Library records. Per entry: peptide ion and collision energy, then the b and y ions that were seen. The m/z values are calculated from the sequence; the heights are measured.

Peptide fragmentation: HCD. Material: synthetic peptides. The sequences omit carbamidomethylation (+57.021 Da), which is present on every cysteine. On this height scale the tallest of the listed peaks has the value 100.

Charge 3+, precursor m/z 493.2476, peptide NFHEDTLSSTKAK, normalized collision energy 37
147.11:12 y1
218.15:27 y2
224.15:1 y4^2
262.12:2 b2
267.67:8 y5^2
311.18:12 y6^2
322.13:3 b5^2
346.24:24 y3
367.72:1 y7^2
372.65:3 b6^2
399.18:32 b3
447.29:27 y4
472.71:1 b8^2
528.22:17 b4
534.32:46 y5
540.28:1 y10^2
608.81:5 y11^2
621.36:100 y6
643.25:33 b5
734.44:5 y7
744.29:35 b6
835.49:1 y8
857.38:2 b7
944.41:1 b8
950.52:2 y9
1079.56:2 y10

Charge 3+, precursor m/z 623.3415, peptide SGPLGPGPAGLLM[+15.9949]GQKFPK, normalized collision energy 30
147.11:54 y1
242.11:33 b3
244.17:100 y2
355.20:12 b4
391.23:9 y3
412.22:11 b5
482.77:7 y8^2
509.27:9 b6
566.29:17 b7
651.87:14 y12^2
680.38:11 y13^2
704.41:22 y6
728.90:49 y14^2
757.41:60 y15^2
791.40:20 b10
813.96:19 y16^2
851.44:21 y7
904.49:10 b11
964.53:11 y8

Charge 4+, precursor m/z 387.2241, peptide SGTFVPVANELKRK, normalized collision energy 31
145.06:4 b2
147.11:35 y1
246.11:41 b3
272.70:6 y4^2
303.21:10 y2
337.22:2 y5^2
352.22:45 y9^3
393.18:18 b4
394.24:13 y6^2
429.76:61 y7^2
431.31:13 y3
479.30:57 y8^2
492.25:6 b5
527.82:100 y9^2
544.39:14 y4
673.44:10 y5
787.48:20 y6
858.52:46 y7
957.58:10 y8

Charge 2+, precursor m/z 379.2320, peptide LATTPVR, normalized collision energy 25
175.12:4 y1
185.13:28 b2
236.65:1 y4^2
274.19:1 y2
286.18:3 b3
287.17:1 y5^2
371.24:32 y3
472.29:17 y4
573.34:100 y5
644.37:37 y6

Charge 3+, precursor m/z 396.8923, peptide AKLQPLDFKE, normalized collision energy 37
148.06:15 y1
200.14:51 b2
221.14:3 b4^2
269.67:2 b5^2
276.16:100 y2
313.22:22 b3
326.17:46 y5^2
374.70:4 y6^2
423.22:39 y3
441.28:41 b4
521.31:10 b9^2
538.25:39 y4
538.33:14 b5
651.33:9 y5
748.39:5 y6

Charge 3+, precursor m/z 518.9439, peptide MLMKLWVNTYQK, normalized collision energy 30
147.11:20 y1
245.13:45 b2
275.17:16 y2
438.23:22 y3
451.75:3 b7^2
504.27:4 b4
539.28:32 y4
559.30:19 b9^2
590.33:51 y9^2
617.35:11 b5
653.33:100 y5
655.85:84 y10^2
712.39:59 y11^2
752.39:56 y6
803.43:26 b6
938.47:89 y7
1051.56:74 y8
1179.65:10 y9

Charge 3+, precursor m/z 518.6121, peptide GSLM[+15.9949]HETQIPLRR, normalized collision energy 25
145.06:4 b2
175.12:13 y1
258.14:11 b3
271.18:11 y4^2
391.75:2 y6^2
405.18:7 b4
442.28:25 y7^2
450.70:7 b8^2
506.80:34 y8^2
507.24:3 b9^2
541.36:20 y4
542.24:5 b5
575.33:100 y9^2
648.85:52 y10^2
671.28:2 b6
690.36:6 b12^2
705.39:10 y11^2
900.39:7 b8
1013.47:2 b9

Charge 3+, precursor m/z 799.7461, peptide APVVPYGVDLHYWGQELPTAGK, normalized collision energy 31
147.11:7 y1
169.10:45 b2
204.13:13 y2
268.17:100 b3
275.17:14 y3
358.20:2 y7^2
367.23:39 b4
376.22:5 y4
473.27:81 y5
574.81:2 b11^2
586.36:13 y6
693.84:5 y12^2
715.40:6 y7
750.39:6 y13^2
807.90:2 y14^2
843.46:4 y8
857.43:2 y15^2
885.94:13 y16^2
898.47:1 b9
900.48:21 y9
906.44:1 b16^2
967.48:11 y17^2
1011.55:2 b10
1016.00:94 y18^2
1065.54:14 y19^2
1086.56:20 y10
1115.07:2 y20^2
1148.61:1 b11
1249.62:19 y11
1386.68:13 y12
1499.76:6 y13
1614.79:4 y14
1770.88:1 y16